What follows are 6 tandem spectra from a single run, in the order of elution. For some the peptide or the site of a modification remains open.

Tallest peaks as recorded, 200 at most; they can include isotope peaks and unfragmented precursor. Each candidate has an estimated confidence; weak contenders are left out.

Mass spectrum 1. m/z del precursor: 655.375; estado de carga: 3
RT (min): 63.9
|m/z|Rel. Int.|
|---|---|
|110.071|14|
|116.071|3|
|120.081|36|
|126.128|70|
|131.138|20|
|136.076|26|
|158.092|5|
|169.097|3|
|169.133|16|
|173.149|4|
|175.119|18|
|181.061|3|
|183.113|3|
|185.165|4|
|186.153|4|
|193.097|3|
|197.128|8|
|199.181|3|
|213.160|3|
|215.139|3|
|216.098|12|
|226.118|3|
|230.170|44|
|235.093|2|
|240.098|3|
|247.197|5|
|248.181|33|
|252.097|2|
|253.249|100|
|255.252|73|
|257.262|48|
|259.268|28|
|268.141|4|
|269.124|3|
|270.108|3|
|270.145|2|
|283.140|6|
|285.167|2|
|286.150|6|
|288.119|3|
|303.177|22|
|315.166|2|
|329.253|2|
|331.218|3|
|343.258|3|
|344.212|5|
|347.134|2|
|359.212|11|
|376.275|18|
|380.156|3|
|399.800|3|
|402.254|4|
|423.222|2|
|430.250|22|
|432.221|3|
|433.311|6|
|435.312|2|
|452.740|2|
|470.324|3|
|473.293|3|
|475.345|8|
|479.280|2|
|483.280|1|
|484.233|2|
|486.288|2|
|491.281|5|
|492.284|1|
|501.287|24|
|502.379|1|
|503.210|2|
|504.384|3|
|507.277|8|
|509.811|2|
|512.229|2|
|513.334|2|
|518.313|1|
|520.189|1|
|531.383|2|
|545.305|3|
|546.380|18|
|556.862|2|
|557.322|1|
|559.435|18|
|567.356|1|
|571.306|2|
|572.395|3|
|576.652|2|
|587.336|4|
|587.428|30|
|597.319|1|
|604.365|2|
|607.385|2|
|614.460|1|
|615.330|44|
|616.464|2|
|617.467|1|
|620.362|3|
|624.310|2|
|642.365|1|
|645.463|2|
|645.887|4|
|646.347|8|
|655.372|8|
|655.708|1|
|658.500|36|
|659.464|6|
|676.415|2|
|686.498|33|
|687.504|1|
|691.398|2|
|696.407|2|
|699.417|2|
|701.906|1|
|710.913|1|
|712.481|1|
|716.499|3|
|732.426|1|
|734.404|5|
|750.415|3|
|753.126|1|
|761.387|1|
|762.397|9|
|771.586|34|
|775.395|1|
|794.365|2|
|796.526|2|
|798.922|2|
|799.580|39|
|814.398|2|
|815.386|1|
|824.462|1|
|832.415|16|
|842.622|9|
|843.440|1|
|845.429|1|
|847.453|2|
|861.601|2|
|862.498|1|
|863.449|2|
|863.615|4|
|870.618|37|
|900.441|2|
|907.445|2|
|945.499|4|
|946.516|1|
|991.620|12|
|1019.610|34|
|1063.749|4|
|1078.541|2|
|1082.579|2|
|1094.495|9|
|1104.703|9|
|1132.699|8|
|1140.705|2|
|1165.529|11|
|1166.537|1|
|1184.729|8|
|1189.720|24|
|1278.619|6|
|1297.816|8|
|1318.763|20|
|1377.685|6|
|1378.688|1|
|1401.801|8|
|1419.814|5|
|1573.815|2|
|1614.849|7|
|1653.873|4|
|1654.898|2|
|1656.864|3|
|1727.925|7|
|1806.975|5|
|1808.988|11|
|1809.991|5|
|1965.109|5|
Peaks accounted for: 126.128: tag reporter | 131.138: tag reporter | 158.092: y1-NH3 | 175.119: y1 | 230.170: tag ion | 270.108: internal-GET-H2O | 285.167: y2-H2O | 286.150: y2-NH3 | 288.119: internal-GET | 303.177: y2 | 315.166: y5-NH3++ | 432.221: y3 | 545.305: y4 | 559.435: a1 | 587.428: b1 | 646.347: y5 | 655.372: precursor+++ | 655.708: precursor+++ isotope | 658.500: a2 | 686.498: b2 | 687.504: b2 isotope | 771.586: a3 | 775.395: y6 | 799.580: b3 | 814.398: y7-H2O | 815.386: y7-NH3 | 832.415: y7 | 842.622: a4 | 870.618: b4 | 945.499: y8 | 991.620: a5 | 1019.610: b5 | 1094.495: y9 | 1104.703: a6 | 1132.699: b6 | 1165.529: y10 | 1166.537: y10 isotope | 1189.720: b7 | 1278.619: y11 | 1318.763: b8 | 1377.685: y12 | 1378.688: y12 isotope | 1401.801: b9-H2O | 1419.814: b9
Likeliest peptide: [+229.1629]-K[+229.1629]VIAC[+45.9877]IGETLEQR - 90%

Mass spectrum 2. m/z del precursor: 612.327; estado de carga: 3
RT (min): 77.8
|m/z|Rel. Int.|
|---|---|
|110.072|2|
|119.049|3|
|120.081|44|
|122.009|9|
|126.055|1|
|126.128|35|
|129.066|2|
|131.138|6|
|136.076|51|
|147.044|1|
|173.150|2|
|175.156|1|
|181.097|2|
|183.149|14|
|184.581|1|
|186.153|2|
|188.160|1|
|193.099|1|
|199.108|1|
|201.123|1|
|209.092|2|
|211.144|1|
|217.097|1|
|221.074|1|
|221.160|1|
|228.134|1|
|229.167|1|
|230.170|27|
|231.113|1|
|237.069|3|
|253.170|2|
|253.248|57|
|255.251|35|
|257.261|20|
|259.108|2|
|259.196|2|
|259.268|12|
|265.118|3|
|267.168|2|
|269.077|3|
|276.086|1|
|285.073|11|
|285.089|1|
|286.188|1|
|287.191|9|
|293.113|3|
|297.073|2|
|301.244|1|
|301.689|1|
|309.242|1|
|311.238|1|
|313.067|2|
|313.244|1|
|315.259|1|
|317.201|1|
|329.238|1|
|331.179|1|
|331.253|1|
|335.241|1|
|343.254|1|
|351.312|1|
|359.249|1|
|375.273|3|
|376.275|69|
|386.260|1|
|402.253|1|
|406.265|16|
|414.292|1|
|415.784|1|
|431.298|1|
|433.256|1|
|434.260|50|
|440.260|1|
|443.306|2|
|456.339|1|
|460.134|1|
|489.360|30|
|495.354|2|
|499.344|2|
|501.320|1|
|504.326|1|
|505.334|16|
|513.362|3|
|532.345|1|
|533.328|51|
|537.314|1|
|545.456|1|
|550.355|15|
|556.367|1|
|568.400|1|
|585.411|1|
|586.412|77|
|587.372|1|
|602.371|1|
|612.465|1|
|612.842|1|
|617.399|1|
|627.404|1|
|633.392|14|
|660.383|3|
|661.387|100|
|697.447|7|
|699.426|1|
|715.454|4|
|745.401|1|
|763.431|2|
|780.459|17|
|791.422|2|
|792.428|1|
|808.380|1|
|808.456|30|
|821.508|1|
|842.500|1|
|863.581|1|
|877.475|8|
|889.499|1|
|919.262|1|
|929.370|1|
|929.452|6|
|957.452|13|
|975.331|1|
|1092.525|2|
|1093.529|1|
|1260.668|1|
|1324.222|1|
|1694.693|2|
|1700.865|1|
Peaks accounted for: 120.081: F immonium | 126.128: tag reporter | 131.138: tag reporter | 136.076: Y immonium | 183.149: internal-PI-CO | 211.144: internal-PI | 228.134: internal-VQ | 230.170: tag ion | 259.196: a1 | 265.118: internal-YE-CO | 269.077: internal-FC[+45.9877]-CO | 285.073: internal-C[+45.9877]Y-CO | 287.191: b1 | 293.113: internal-YE | 297.073: internal-FC[+45.9877] | 313.067: internal-C[+45.9877]Y | 359.249: y1-NH3 | 376.275: y1 | 406.265: a2 | 434.260: b2 | 460.134: internal-FC[+45.9877]Y | 489.360: y2 | 505.334: a3 | 533.328: b3 | 568.400: y3-H2O | 586.412: y3 | 633.392: a4 | 661.387: b4 | 697.447: y4-H2O | 715.454: y4 | 780.459: a5 | 791.422: b5-NH3 | 792.428: b5-NH3 isotope | 808.456: b5 | 929.452: a6 | 957.452: b6
Likeliest peptide: [+229.1629]-GFVQFC[+45.9877]YEPIK[+229.1629] - 90%

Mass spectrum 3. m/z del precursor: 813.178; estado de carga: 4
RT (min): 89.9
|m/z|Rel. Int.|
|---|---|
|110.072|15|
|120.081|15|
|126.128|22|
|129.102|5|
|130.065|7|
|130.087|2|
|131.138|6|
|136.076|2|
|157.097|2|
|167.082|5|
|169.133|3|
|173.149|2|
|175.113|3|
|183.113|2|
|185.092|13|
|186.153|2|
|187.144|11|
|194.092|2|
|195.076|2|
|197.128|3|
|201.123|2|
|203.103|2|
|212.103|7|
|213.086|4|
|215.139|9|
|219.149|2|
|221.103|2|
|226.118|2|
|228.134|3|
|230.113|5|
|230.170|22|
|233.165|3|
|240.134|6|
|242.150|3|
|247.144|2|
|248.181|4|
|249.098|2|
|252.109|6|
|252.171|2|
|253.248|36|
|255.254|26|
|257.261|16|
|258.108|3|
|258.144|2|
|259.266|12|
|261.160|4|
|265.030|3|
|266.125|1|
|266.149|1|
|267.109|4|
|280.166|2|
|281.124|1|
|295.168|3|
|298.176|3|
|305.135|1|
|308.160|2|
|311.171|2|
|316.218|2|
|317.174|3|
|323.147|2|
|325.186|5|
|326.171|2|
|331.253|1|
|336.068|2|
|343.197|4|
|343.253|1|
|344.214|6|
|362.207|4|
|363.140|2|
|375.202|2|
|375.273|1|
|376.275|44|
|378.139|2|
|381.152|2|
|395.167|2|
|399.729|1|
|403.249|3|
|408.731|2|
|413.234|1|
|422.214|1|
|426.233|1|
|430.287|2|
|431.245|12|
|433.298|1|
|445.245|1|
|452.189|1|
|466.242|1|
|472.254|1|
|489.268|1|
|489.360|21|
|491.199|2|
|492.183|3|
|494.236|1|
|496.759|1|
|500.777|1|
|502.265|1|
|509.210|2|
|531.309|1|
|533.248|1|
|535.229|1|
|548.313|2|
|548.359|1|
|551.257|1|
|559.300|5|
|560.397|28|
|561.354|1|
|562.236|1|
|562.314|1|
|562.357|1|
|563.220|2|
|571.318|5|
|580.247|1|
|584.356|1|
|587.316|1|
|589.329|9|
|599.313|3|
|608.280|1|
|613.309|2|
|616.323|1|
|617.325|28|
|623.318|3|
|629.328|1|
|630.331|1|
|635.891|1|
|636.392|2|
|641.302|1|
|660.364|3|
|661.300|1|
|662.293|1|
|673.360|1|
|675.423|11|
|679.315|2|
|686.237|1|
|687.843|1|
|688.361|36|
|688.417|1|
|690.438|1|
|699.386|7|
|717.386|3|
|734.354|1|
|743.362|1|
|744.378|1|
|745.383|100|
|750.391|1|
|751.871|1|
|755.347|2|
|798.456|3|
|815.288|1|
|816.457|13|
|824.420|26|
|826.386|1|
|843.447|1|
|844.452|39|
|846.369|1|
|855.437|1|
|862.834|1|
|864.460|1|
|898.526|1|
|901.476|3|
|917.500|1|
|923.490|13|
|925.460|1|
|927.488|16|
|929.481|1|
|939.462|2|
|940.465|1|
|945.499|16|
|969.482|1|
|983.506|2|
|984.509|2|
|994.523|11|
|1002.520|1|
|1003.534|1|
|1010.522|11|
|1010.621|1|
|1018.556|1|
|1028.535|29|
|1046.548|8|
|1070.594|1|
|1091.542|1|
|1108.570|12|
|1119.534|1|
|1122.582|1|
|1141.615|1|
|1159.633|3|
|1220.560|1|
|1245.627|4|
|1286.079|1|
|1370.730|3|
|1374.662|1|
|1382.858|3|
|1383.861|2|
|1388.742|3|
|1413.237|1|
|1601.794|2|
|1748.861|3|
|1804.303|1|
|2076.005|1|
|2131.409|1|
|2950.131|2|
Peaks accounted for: 110.072: H immonium | 120.081: F immonium | 126.128: tag reporter | 129.102: internal-GV-CO | 131.138: tag reporter | 157.097: internal-GV | 183.113: internal-VT-H2O | 185.092: internal-TT-H2O | 187.144: internal-TL-CO | 197.128: internal-TL-H2O | 201.123: internal-VT | 203.103: internal-TT | 212.103: internal-QT-H2O | 215.139: internal-TL | 219.149: internal-FV-CO | 228.134: internal-VQ | 230.113: internal-QT | 230.170: tag ion | 233.165: internal-LF-CO | 240.134: internal-GVT-H2O | 242.150: internal-LQ | 247.144: internal-FV | 249.098: internal-EH-H2O | 252.109: internal-HN | 258.108: internal-QE | 258.144: internal-GVT | 261.160: internal-LF | 265.030: internal-C[+45.9877]D | 267.109: internal-EH | 316.218: a1 | 323.147: internal-HNA | 325.186: internal-TLQ-H2O | 336.068: internal-C[+45.9877]DA | 343.197: internal-TLQ | 344.214: b1 | 362.207: internal-TLF | 363.140: internal-EHN-H2O | 375.202: internal-FVQ | 376.275: y1 | 381.152: internal-EHN | 395.167: internal-QEH | 403.249: a2 | 413.234: b2-H2O | 422.214: internal-HNAV | 431.245: b2 | 452.189: internal-EHNA | 489.360: y2 | 494.236: internal-VQEH | 509.210: internal-QEHN | 560.397: y3 | 589.329: a3 | 599.313: b3-H2O | 617.325: b3 | 623.318: y9++ | 660.364: a4 | 675.423: y4 | 687.843: y10++ | 688.361: b4 | 717.386: a5 | 743.362: y11-NH3++ | 745.383: b5 | 751.871: y11++ | 816.457: a6 | 824.420: y5 | 844.452: b6 | 917.500: a7 | 923.490: y6 | 927.488: b7-H2O | 945.499: b7 | 994.523: y7 | 1018.556: a8 | 1028.535: b8-H2O | 1046.548: b8 | 1091.542: y8-NH3 | 1108.570: y8 | 1141.615: b9-H2O | 1159.633: b9 | 1245.627: y9 | 1370.730: b11-H2O | 1374.662: y10 | 1388.742: b11 | 1601.794: y12 | 1748.861: y13
Likeliest peptide: [+229.1629]-NSWAGVTTLQTLFVQEHNAVC[+45.9877]DALK[+229.1629] - 90%

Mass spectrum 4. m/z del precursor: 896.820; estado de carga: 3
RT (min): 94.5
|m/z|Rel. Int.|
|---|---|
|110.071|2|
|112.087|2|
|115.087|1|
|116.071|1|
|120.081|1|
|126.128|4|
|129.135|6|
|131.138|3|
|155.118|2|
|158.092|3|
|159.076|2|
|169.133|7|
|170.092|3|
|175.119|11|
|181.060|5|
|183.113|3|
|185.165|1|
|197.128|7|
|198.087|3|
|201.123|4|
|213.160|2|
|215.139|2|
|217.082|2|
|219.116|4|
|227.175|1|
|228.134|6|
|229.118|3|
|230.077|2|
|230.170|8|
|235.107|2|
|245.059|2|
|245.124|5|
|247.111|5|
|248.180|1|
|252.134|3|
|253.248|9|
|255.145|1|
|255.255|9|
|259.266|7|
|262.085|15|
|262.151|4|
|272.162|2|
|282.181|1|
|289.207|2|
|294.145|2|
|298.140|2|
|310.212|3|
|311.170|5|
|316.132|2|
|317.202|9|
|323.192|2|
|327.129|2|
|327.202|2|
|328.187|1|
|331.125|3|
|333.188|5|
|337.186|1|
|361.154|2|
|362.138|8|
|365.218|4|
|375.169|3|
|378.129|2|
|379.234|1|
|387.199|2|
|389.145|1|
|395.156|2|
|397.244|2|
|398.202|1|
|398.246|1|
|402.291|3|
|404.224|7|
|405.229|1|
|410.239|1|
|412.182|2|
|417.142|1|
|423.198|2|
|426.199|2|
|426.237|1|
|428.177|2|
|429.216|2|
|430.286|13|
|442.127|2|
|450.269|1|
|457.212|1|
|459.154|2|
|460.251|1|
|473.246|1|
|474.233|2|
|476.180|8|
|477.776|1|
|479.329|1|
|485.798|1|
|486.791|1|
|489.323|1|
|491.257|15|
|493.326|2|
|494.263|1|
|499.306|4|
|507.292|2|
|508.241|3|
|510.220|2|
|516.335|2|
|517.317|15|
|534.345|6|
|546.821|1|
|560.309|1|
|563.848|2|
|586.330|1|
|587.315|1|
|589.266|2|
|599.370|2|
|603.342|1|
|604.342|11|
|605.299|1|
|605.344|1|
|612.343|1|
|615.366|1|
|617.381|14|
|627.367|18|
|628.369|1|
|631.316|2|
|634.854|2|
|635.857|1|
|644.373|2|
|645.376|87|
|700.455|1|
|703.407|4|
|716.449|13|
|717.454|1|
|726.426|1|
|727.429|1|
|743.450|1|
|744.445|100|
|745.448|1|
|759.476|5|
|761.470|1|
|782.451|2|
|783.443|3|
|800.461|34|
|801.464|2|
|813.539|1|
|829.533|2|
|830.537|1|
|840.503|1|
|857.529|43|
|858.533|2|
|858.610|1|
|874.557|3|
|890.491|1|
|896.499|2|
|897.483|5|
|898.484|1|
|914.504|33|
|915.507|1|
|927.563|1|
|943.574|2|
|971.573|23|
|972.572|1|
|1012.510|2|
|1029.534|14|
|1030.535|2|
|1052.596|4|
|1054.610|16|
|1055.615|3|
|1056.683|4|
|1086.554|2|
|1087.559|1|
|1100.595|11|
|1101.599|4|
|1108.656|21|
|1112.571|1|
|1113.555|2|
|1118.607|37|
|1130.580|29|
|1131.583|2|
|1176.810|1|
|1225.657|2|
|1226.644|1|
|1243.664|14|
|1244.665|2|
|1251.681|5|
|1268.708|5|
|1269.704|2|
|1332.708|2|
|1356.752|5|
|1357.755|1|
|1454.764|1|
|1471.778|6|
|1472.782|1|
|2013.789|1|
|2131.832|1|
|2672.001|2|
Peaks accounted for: 112.087: R-NH3 immonium | 126.128: tag reporter | 129.135: tag reporter | 131.138: tag reporter | 158.092: y1-NH3 | 159.076: internal-SA | 169.133: internal-PV-CO | 175.119: y1 | 183.113: internal-LS-H2O | 185.165: internal-VL-CO | 197.128: internal-PV | 201.123: internal-LS | 213.160: internal-VL | 215.139: internal-LT | 217.082: internal-TD | 219.116: internal-M(ox)V-CO | 227.175: internal-LL | 228.134: internal-QV | 229.118: internal-DL | 230.077: internal-DN | 230.170: tag ion | 245.124: y2-NH3 | 247.111: internal-M(ox)V | 262.085: internal-NM(ox) | 262.151: y2 | 272.162: internal-LSA | 289.207: a1 | 310.212: internal-PVL | 311.170: internal-NPV | 317.202: b1 | 327.129: internal-DNP | 327.202: internal-VLN | 328.187: internal-VDL | 331.125: internal-TDN | 333.188: y3 | 361.154: internal-NM(ox)V | 362.138: internal-M(ox)VD | 375.169: internal-LNM(ox) | 387.199: y4-NH3 | 397.244: internal-PVLS | 398.246: internal-PVLS isotope | 402.291: a2 | 404.224: y4 | 405.229: y4 isotope | 426.199: internal-DNPV | 428.177: internal-TDNP | 430.286: b2 | 473.246: y5-H2O | 474.233: y5-NH3 | 476.180: internal-NM(ox)VD | 489.323: a3 | 491.257: y5 | 499.306: b3-H2O | 517.317: b3 | 586.330: y6-H2O | 587.315: y6-NH3 | 604.342: y6 | 605.344: y6 isotope | 617.381: a4 | 627.367: b4-H2O | 628.369: b4-H2O isotope | 645.376: b4 | 703.407: y7 | 716.449: a5 | 717.454: a5 isotope | 744.445: b5 | 745.448: b5 isotope | 782.451: y8-H2O | 783.443: y8-NH3 | 800.461: y8 | 801.464: y8 isotope | 829.533: a6 | 830.537: a6 isotope | 840.503: b6-NH3 | 857.529: b6 | 858.533: b6 isotope | 914.504: y9 | 915.507: y9 isotope | 943.574: a7 | 971.573: b7 | 972.572: b7 isotope | 1012.510: y10-NH3 | 1029.534: y10 | 1030.535: y10 isotope | 1054.610: b8-CH4SO | 1055.615: b8-CH4SO isotope | 1100.595: b8-H2O | 1101.599: b8-H2O isotope | 1112.571: y11-H2O | 1113.555: y11-NH3 | 1118.607: b8 | 1130.580: y11 | 1131.583: y11 isotope | 1225.657: y12-H2O | 1226.644: y12-NH3 | 1243.664: y12 | 1244.665: y12 isotope | 1268.708: b10-CH4SO | 1269.704: b10-CH4SO isotope | 1332.708: b10 | 1356.752: y13 | 1357.755: y13 isotope | 1471.778: y14 | 1472.782: y14 isotope
Likeliest peptide: (tmt)-SLSQVLNM(ox)VDLLTDNPVLSAASR - 99%
Calculated monoisotopic mass: 2687.4367 Da

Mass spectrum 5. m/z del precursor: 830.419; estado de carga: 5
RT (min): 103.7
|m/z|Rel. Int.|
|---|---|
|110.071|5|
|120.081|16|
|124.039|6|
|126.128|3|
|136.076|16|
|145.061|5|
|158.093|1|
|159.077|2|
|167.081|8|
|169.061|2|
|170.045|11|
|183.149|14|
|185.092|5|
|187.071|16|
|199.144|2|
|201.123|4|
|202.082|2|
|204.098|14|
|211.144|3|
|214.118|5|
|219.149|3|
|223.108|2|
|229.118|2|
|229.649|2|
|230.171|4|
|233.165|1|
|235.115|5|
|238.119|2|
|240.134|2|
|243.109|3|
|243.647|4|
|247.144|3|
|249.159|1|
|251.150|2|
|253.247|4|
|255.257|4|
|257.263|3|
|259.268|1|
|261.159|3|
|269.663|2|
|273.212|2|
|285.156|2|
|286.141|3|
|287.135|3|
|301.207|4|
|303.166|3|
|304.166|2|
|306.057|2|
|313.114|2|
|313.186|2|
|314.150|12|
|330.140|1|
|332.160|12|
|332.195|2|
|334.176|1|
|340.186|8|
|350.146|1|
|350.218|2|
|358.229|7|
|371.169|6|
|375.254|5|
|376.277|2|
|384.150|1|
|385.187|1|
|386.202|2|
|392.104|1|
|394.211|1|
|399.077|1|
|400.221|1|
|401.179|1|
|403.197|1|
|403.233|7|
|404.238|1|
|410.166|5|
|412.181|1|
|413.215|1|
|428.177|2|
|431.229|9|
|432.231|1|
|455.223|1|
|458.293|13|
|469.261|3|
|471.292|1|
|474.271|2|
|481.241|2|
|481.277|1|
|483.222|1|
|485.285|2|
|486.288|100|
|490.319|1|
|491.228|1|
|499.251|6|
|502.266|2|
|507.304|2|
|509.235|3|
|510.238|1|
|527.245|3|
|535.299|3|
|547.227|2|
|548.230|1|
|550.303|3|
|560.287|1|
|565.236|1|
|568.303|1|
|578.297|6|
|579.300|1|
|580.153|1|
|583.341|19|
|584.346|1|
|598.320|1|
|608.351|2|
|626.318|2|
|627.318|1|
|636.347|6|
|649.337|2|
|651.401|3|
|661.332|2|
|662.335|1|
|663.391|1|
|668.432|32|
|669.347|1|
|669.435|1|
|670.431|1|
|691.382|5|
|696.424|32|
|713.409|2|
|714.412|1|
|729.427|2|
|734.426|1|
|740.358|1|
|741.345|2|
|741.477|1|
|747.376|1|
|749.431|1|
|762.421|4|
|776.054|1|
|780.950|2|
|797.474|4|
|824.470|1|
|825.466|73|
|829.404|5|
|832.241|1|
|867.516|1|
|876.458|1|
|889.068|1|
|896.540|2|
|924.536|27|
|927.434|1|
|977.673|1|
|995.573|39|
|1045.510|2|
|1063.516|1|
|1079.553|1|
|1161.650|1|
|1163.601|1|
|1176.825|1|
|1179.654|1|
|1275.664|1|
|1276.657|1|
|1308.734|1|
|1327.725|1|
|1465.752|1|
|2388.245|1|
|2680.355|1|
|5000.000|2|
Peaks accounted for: 110.071: H immonium | 120.081: F immonium | 126.128: tag reporter | 136.076: Y immonium | 159.077: internal-AS | 167.081: internal-PS-H2O | 183.149: internal-PI-CO | 185.092: internal-PS | 187.071: y2-NH3 | 199.144: internal-VV | 201.123: internal-TV | 202.082: internal-SN | 204.098: y2 | 211.144: internal-PI | 214.118: internal-VN | 219.149: internal-FV-CO | 229.118: internal-EV | 230.171: tag ion | 233.165: internal-FL-CO | 243.109: internal-NQ | 247.144: internal-FV | 251.150: internal-LH | 261.159: internal-FL | 273.212: a1 | 285.156: y3-H2O | 286.141: y3-NH3 | 287.135: internal-TGQ | 301.207: b1 | 303.166: y3 | 313.186: internal-VVN | 314.150: internal-PSF-H2O | 330.140: internal-SNQ | 332.160: internal-PSF | 332.195: internal-FLA | 334.176: internal-SFV | 340.186: internal-PIE | 350.218: internal-VLH | 358.229: b2 | 386.202: internal-LASN | 392.104: internal-NQC[+45.9877] | 394.211: internal-FVF | 400.221: internal-ITGQ | 401.179: internal-ASNQ | 403.197: internal-APSF | 431.229: internal-PSFV | 432.231: internal-PSFV isotope | 458.293: a3 | 469.261: b3-NH3 | 481.241: internal-SFVF | 486.288: b3 | 578.297: internal-PSFVF | 579.300: internal-PSFVF isotope | 583.341: b4 | 584.346: b4 isotope | 668.432: a5 | 669.435: a5 isotope | 691.382: internal-PSFVFL | 696.424: b5 | 797.474: a6 | 825.466: b6 | 896.540: a7 | 924.536: b7 | 995.573: b8 | 1161.650: b10-H2O | 1179.654: b10
Likeliest peptide: [+229.1629]-AGQPIEVAPSFVFLASNQC[+45.9877]SSYITGQVLHPNGGTVVNA - 90%

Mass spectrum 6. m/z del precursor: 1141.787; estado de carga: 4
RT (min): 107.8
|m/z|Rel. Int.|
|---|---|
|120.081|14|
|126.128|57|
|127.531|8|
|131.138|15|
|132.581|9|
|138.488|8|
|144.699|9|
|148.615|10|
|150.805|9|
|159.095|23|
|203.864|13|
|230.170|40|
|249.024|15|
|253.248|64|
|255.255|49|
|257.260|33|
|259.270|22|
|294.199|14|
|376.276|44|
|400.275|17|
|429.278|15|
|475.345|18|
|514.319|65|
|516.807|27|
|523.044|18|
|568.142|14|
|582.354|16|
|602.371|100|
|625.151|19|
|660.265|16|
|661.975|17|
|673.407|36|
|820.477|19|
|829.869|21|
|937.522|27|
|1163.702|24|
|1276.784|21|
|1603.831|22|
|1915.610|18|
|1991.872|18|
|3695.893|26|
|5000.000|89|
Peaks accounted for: 120.081: F immonium | 126.128: tag reporter | 131.138: tag reporter | 230.170: tag ion | 376.276: y1 | 400.275: b2 | 514.319: b3 | 568.142: internal-PC[+45.9877]TAC[+45.9877] | 602.371: y3 | 673.407: y4 | 820.477: y5 | 937.522: b7 | 1163.702: b9 | 1276.784: b10
Likeliest peptide: [+229.1629]-IGNPPQTLLLAM[+15.9949]DTSNDAAWIPC[+45.9877]TAC[+45.9877]DGC[+45.9877]SSTLFAPEK[+229.1629] - 60%

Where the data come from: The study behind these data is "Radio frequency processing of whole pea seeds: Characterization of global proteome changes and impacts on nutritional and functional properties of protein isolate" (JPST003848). Source organism: Lathyrus oleraceus subsp. oleraceus. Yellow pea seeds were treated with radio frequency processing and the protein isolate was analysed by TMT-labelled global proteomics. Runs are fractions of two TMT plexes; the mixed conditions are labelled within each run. Digestion protease: trypsin. Instrument | Q Exactive.